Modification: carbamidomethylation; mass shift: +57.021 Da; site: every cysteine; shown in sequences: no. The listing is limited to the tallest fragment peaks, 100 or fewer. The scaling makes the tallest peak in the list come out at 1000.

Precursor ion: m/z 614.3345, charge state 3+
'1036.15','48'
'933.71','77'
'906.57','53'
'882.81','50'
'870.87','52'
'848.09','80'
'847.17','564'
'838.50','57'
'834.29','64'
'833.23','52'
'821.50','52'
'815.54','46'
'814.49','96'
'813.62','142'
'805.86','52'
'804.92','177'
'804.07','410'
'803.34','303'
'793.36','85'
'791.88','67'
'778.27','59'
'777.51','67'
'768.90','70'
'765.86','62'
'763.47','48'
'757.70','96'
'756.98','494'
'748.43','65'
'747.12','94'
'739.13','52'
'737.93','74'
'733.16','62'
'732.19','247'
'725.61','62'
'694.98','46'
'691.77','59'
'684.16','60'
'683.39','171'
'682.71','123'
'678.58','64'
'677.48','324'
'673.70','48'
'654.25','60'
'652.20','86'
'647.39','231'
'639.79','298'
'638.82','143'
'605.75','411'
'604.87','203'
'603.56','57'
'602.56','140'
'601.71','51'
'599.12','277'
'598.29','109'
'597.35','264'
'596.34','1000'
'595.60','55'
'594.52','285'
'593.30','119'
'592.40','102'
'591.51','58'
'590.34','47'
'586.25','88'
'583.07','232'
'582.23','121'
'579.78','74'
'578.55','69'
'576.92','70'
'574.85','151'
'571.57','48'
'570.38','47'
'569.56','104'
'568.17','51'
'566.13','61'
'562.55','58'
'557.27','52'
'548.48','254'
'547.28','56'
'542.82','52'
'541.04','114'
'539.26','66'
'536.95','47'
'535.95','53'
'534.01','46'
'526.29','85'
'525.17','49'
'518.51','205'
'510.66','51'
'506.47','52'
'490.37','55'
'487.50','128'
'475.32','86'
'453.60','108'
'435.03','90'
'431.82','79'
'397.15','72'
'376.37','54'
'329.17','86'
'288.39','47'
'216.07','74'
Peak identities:
mz,ion
756.98,y13 2+
677.48,y5
594.52,y10 2+
548.48,y4
583.07,b11 2+
647.39,b12 2+
813.62,y14 2+
652.20,y11 2+
329.17,b3
216.07,b2
539.26,b5
748.43,y6
678.58,y5 isotope
654.25,b6
Candidate peptides:
1. SKIPLDPLDNAELM[Oxidation]LR	firm, 99%
Theoretical neutral mass: 1839.9764 Da
Matched intensity: 20%
Cleavages seen: 7 of 15
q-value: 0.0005
Protein's organism: Trypanosoma brucei

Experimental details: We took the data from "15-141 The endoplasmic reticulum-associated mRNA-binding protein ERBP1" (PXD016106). The material is from Trypanosoma brucei. Experimental condition: material: bloodstream-form cells, affinity-purified protein complexes; extract: tandem affinity purification eluate. Digestion: trypsin. The spectra come from LTQ Orbitrap, and fragmentation was by CID. Low-resolution MS/MS; allow 0.5 m/z on fragment masses.